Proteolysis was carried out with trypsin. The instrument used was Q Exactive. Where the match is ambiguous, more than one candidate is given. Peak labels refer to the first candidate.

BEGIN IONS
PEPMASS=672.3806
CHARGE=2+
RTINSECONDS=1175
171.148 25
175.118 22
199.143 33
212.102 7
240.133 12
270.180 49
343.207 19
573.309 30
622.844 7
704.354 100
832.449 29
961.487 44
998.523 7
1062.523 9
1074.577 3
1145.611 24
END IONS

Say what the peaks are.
{"y1": 175.118, "y6": 704.354, "y7": 832.449, "y8": 961.487, "y9": 1074.577, "y10": 1145.611, "y10^2": 573.309, "y11^2": 622.844, "b2": 199.143, "b3": 270.180, "a2": 171.148}

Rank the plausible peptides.
VVALEKPTTTER, 99%

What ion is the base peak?
m/z 704.354 = y6; the last 6 residues (PTTTER), charge 1+.